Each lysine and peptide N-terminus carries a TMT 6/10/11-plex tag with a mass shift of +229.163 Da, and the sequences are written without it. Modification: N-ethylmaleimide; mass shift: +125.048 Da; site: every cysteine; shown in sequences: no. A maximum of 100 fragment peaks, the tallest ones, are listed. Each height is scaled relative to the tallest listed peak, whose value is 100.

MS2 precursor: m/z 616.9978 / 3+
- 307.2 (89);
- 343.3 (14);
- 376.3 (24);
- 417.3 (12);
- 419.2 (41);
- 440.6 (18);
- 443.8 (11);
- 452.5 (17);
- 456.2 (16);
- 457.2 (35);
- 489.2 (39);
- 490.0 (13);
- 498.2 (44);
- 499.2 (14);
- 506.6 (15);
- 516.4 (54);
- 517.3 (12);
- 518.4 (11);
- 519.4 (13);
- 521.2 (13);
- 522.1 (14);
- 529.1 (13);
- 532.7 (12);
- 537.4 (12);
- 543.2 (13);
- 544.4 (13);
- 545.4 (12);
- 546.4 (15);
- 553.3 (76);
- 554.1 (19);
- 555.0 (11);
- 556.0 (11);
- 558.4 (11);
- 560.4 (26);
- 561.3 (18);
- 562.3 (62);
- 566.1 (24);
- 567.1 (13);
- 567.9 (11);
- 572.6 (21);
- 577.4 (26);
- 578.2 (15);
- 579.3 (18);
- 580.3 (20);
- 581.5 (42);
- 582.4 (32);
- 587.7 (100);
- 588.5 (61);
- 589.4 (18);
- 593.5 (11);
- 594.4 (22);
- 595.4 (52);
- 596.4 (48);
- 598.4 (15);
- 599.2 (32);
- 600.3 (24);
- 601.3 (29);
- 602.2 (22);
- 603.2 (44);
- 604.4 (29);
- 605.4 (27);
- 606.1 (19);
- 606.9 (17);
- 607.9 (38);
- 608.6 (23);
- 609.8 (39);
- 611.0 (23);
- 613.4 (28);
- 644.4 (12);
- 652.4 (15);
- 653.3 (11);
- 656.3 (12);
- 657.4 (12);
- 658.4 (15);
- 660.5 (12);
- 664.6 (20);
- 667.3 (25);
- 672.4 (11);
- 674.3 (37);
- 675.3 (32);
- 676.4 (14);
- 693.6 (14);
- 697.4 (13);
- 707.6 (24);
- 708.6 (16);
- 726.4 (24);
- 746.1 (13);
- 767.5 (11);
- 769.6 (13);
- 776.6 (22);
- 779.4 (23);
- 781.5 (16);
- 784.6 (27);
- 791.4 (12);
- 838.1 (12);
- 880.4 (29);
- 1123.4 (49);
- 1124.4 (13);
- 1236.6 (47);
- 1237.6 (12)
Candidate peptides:
1. ISFSDTDQLPPPFR (0.99)
Modified residues: only the fixed ones
Calculated monoisotopic mass: 1847.9621 Da
Precursor error: +5.1 ppm
Cleavages seen: 10 of 13
Neutral mass: 1847.972 Da
Explained peaks: {"307.2": "y5²⁺", "343.3": "b1", "419.2": "y3", "489.2": "b7-H2O²⁺", "498.2": "b7²⁺ or y4-H2O", "516.4": "y4", "517.3": "y4 iso1", "553.3": "b8-H2O²⁺", "562.3": "b8²⁺", "577.4": "b3", "593.5": "y10²⁺", "609.8": "b9-H2O²⁺", "613.4": "y5", "667.3": "b10²⁺", "726.4": "y6", "779.4": "b5", "838.1": "b13²⁺", "880.4": "b6", "1123.4": "b8", "1124.4": "b8 iso1", "1236.6": "b9", "1237.6": "b9 iso1"}

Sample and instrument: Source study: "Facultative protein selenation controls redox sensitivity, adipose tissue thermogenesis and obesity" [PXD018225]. The sample derives from Mus musculus. Enzyme used for proteolysis: trypsin. Acquired on LTQ Orbitrap Velos with CID. Fragment m/z values are accurate only to about 0.5.